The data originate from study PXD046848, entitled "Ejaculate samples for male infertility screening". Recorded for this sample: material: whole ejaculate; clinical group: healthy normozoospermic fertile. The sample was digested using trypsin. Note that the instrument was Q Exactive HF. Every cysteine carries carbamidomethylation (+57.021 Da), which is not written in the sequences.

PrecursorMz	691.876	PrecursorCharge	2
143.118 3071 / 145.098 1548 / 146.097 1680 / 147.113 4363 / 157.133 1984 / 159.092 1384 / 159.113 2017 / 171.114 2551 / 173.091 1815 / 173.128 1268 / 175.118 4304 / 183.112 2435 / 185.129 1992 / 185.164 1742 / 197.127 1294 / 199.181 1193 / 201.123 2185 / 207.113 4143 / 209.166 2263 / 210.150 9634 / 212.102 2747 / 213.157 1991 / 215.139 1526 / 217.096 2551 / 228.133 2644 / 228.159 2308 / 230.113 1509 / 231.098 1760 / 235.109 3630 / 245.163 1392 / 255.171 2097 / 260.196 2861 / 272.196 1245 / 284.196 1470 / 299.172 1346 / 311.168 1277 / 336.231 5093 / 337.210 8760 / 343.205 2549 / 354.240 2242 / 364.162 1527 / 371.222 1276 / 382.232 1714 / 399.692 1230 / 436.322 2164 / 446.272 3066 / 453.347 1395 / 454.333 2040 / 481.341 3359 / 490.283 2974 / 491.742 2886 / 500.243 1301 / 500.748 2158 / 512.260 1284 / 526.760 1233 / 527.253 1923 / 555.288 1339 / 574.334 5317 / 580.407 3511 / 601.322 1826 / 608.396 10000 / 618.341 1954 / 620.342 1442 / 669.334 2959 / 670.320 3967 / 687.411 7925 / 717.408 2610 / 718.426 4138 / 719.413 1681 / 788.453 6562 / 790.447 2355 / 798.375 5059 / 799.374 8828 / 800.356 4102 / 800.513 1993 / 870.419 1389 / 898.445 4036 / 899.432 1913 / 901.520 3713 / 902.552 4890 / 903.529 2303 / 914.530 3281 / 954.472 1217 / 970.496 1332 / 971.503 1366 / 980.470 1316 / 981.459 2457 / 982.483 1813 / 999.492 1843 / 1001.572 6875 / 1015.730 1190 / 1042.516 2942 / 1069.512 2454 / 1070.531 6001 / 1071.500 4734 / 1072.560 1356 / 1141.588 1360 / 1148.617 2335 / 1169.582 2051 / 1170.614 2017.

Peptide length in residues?
The peptide has 12 residues.

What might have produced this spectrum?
{"FSFSNLIQAVTR": "99%"}

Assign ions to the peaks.
* 175.118 = y1
* 446.272 = y4
* 574.334 = y5
* 687.411 = y6
* 800.513 = y7
* 914.530 = y8
* 1001.572 = y9
* 618.341 = y11 2+
* 235.109 = b2
* 217.096 = b2-H2O
* 364.162 = b3-H2O
* 207.113 = a2

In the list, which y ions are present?
y1, y4, y5, y6, y7, y8, y9 and y11.

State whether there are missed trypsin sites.
No.